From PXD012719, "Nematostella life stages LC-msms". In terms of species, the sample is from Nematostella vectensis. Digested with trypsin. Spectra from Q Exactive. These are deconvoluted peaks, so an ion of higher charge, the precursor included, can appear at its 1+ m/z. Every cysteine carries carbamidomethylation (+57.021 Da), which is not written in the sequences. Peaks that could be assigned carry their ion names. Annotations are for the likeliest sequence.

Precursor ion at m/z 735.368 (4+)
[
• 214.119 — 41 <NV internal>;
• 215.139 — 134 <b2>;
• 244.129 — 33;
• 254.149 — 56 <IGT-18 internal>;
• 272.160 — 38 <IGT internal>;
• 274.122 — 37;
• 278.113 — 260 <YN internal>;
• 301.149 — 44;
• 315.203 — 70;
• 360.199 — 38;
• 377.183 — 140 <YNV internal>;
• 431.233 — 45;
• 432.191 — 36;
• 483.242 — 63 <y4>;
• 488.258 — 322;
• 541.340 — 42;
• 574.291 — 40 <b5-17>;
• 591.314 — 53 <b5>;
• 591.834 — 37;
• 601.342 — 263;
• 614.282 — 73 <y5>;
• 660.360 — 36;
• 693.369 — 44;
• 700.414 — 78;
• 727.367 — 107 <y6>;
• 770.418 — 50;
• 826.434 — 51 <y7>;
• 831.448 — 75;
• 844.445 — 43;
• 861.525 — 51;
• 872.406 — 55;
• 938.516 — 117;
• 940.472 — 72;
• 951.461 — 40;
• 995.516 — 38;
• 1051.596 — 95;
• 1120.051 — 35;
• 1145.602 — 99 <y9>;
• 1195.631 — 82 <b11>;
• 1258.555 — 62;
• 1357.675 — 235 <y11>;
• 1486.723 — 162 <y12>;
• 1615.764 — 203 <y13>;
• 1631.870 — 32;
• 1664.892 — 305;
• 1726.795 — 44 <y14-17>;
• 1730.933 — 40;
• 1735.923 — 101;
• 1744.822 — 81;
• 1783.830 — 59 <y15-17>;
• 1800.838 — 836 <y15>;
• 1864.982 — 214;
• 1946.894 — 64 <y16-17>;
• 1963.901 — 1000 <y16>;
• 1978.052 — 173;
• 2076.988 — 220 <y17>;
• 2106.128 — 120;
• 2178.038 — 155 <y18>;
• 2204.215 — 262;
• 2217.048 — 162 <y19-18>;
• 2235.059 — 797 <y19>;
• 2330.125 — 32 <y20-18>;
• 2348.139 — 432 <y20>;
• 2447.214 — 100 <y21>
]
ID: TIYNVIGTIYGQEEPDRYVLMGNHR (prob. 99%)
Modified residues: none; Chemical formula: C130H200N36O40S; Calculated monoisotopic mass: 2937.4443 Da; Share of listed intensity explained: 64%; Protein match: glutamate carboxypeptidase II (NEMVEDRAFT_v1g130123, A7SSM9); Taxon: Nematostella vectensis; Precursor neutral mass: 2937.443 Da; Order taken from the database: T1-I2, Y3-N4, P15-D16, R17-Y18, G22-R25